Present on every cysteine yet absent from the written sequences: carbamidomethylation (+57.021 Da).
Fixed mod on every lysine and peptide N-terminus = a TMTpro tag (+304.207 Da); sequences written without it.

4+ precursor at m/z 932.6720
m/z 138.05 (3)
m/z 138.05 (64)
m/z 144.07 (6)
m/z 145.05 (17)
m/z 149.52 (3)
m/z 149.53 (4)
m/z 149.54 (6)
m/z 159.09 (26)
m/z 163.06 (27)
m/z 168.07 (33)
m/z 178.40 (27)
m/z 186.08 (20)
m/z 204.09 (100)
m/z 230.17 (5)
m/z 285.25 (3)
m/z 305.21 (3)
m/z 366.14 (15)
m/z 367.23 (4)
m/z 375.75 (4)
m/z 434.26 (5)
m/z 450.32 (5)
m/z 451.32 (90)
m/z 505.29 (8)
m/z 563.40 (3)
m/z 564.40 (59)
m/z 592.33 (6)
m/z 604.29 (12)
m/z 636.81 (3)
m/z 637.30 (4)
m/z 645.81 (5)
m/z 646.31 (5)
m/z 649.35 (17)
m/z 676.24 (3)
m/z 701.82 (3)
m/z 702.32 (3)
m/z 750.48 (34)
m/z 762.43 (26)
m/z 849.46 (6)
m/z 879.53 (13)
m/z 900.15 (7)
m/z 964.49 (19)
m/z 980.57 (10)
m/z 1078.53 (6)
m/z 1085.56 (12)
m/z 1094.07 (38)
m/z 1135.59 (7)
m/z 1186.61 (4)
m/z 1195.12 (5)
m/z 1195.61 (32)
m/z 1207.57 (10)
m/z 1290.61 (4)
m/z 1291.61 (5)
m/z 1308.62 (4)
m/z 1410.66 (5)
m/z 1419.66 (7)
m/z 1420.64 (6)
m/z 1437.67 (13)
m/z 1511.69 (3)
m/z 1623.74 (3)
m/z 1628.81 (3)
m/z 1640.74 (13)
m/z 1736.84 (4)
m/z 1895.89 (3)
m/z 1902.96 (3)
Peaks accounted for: HexNAc fragment at 138.05, HexNAc fragment at 144.07, immonium W at 159.09, HexNAc-2H2O at 168.07, HexNAc-H2O at 186.08, HexNAc at 204.09, whole tag at 305.21, HexHexNAc at 366.14, y3-NH3^2+ at 367.23, y3^2+ at 375.75, b1 at 434.26, y1 at 451.32, b2 at 505.29, y2 at 564.40, b3 at 592.33, b4 at 649.35, y3 at 750.48, b5 at 762.43, b6 at 849.46, y4 at 879.53, b7 at 964.49, y5 at 980.57, b8 at 1078.53, Y0^2+ at 1094.07, Y1^2+ at 1195.61, b9 at 1207.57, b10-H2O at 1290.61, b10-NH3 at 1291.61, b10 at 1308.62, b11-H2O at 1419.66, b11-NH3 at 1420.64, b11 at 1437.67, b12 at 1623.74, b13 at 1736.84
Ranked matches:
* EASGLSDN(+1540.53)ETEWLK, good, 90%
Elemental formula: C141[13C]14H249N21[15N]4O78; Calculated monoisotopic mass: 3726.6637 Da; Precursor error: -1.3 ppm; Bonds covered: 13 of 13; Protein: Lysophospholipase 1 (PLB1, P39105); Residues: 45-58; Species: Saccharomyces cerevisiae

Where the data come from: organism=Saccharomyces cerevisiae. Conditions of this sample: strain: W303; material: cells; genotype: wild type; medium: YEPD (yeast extract, peptone, glucose); method: TMT isobaric labelling. Peptides were produced with trypsin as the protease. Method used for fragmentation: HCD.